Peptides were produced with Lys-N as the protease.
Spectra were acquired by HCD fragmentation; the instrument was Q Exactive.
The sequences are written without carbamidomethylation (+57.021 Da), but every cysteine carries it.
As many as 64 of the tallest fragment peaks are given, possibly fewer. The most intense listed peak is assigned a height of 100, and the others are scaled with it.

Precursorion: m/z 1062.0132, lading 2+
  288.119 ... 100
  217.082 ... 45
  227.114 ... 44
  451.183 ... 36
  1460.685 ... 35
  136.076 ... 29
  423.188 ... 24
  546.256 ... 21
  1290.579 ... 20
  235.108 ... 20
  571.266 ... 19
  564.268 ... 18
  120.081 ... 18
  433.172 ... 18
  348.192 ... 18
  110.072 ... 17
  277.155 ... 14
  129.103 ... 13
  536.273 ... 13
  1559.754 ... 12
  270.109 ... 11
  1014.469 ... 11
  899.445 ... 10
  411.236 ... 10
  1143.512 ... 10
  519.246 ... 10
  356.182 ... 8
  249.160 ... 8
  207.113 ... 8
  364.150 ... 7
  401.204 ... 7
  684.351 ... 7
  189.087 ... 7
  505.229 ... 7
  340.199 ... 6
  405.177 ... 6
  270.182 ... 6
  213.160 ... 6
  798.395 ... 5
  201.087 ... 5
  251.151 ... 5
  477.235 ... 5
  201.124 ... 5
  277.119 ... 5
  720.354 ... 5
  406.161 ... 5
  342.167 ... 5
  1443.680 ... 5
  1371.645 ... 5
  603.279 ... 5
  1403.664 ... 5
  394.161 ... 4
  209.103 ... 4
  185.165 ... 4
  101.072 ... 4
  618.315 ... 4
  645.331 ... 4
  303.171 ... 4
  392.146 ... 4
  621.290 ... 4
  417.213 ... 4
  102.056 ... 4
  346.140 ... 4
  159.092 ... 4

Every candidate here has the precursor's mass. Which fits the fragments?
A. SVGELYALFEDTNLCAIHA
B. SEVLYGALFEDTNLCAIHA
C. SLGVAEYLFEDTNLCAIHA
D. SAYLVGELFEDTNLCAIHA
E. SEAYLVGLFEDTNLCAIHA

E, which is SEAYLVGLFEDTNLCAIHA.

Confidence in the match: confident, 99%
Identified fragments: 102.056 imm(E) | 110.072 imm(H) | 120.081 imm(F) | 136.076 imm(Y) | 185.165 int LV-CO | 189.087 a2 | 201.087 int EA | 207.113 int AY-CO | 209.103 y2-H2O | 213.160 int LV | 217.082 b2 | 227.114 y2 | 235.108 int AY | 249.160 int YL-CO | 251.151 int IH | 270.109 b3-H2O | 270.182 int LVG | 277.119 int FE | 277.155 int YL | 288.119 b3 | 340.199 y3 | 346.140 int EAY-H2O | 348.192 int AYL | 364.150 int EAY | 392.146 int FED | 411.236 y4 | 423.188 a4 | 433.172 b4-H2O | 451.183 b4 | 477.235 int EAYL | 505.229 int LFED | 536.273 a5 | 546.256 b5-H2O | 564.268 b5 | 571.266 y5 | 645.331 b6-H2O | 684.351 y6 | 720.354 b7 | 798.395 y7 | 899.445 y8 | 1014.469 y9 | 1143.512 y10 | 1290.579 y11 | 1403.664 y12 | 1460.685 y13 | 1559.754 y14